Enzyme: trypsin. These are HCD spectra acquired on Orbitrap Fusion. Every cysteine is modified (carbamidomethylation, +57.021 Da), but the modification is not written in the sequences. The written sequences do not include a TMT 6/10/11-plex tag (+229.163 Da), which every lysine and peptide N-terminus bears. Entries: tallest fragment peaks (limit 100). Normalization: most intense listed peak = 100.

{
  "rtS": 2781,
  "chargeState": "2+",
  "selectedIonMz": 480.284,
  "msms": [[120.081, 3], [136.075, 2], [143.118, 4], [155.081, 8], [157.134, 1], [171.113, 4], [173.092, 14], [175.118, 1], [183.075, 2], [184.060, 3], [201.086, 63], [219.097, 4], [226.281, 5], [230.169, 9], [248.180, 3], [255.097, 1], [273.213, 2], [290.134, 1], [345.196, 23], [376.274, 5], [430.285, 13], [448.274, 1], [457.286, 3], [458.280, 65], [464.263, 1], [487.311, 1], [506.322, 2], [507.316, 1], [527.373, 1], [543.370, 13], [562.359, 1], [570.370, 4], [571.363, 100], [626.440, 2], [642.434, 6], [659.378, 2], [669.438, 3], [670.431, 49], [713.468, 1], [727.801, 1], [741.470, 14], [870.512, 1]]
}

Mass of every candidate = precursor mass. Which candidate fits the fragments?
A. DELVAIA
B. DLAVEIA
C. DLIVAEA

C = DLIVAEA.

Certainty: 99%
Interpreted peaks:
m/z 143.118: internal-VA-CO
m/z 171.113: internal-VA
m/z 201.086: y2-H2O
m/z 219.097: y2
m/z 230.169: cleaved tag
m/z 290.134: y3
m/z 345.196: b1
m/z 430.285: a2
m/z 458.280: b2
m/z 543.370: a3
m/z 571.363: b3
m/z 642.434: a4
m/z 670.431: b4
m/z 741.470: b5
m/z 870.512: b6